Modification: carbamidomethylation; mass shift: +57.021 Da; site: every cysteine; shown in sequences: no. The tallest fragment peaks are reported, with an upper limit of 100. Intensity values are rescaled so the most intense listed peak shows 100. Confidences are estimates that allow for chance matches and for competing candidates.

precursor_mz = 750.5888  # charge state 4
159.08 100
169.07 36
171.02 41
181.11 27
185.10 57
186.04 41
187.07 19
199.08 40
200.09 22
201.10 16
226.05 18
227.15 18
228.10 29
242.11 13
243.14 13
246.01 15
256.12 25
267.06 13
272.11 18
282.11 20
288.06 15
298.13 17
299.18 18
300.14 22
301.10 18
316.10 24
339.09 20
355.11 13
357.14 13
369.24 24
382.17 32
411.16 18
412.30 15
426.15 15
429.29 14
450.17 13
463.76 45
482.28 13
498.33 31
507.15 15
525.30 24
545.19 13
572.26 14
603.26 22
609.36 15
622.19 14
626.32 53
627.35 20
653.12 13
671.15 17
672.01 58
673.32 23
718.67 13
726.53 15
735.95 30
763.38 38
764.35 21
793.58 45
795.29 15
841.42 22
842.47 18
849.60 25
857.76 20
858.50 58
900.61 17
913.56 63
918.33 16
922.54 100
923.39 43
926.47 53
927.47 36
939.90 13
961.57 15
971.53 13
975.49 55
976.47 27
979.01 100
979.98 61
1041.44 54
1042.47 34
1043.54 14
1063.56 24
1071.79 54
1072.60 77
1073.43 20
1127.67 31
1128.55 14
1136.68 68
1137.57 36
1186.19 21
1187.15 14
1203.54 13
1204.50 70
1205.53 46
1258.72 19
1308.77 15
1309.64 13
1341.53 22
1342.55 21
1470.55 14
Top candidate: ANPTTGSVEWLEEDEHYDYHQEIAR[+10.0083]
Estimated probability: 99%
Calculated monoisotopic mass: 2998.3245 Da
Mass error: +0.5 ppm
Bonds covered: 19 of 24
Protein's organism: Homo sapiens
Measured neutral mass: 2998.326 Da
Matched peaks:
185.10: y(1)
256.12: y(2)
369.24: y(3)
498.33: y(4)
626.32: y(5)
763.38: y(6)
382.17: y(6)²⁺
926.47: y(7)
463.76: y(7)²⁺
1041.44: y(8)
1204.50: y(9)
1341.53: y(10)
1470.55: y(11)
735.95: y(11)²⁺
793.58: y(12)²⁺
857.76: y(13)²⁺
922.54: y(14)²⁺
979.01: y(15)²⁺
1071.79: y(16)²⁺
1136.68: y(17)²⁺
1186.19: y(18)²⁺
1308.77: y(21)²⁺
169.07: b(2)-NH3
159.08: W immonium
627.35: y(5) M+1
764.35: y(6) M+1
927.47: y(7) M+1
1042.47: y(8) M+1
1205.53: y(9) M+1
1342.55: y(10) M+1

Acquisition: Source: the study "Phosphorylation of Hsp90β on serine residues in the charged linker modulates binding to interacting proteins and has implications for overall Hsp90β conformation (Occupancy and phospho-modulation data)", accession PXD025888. The sample was prepared from Homo sapiens. Run on Orbitrap Fusion. MS2 resolution: low (0.5 m/z tolerance).